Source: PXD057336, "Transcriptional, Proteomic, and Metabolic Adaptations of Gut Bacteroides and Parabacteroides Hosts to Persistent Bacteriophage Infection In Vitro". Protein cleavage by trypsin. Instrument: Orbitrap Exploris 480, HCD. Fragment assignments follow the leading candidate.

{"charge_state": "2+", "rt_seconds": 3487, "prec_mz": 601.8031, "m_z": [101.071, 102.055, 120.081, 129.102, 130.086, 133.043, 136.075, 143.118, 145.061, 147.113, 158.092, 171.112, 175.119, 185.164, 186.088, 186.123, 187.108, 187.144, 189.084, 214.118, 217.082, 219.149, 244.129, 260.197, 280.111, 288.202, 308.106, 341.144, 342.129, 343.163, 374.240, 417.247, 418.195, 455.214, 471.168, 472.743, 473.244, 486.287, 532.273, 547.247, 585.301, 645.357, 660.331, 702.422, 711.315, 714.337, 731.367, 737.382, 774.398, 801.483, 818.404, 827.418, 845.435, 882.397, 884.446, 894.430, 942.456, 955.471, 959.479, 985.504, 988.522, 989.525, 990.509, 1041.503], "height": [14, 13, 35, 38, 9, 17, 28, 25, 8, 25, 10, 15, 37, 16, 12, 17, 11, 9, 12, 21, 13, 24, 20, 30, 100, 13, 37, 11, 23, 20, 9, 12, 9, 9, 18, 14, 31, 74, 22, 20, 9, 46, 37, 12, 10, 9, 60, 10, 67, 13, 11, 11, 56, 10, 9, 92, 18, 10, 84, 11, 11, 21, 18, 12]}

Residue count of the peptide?
The peptide has 11 residues.

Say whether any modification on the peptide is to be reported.
No, none to report.

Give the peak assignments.
  175.119 y1
  288.202 y2
  417.247 y3
  532.273 y4
  645.357 y5
  774.398 y6
  845.435 y7
  959.479 y8
  145.061 b2
  244.129 b3
  158.092 y1-17
  827.418 y7-18
  942.456 y8-17
  341.144 b4-17
  102.055 E immonium

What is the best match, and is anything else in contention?
SGVNAELDELR
Est. probability: 0.99
Likely interfering peptide: C(+57.02)FYALEQDR/2 at m/z 601.26, with b2 308.106, b3 471.168, y4 547.247, y5 660.331, y6 731.367, y7 894.430, y8 1041.503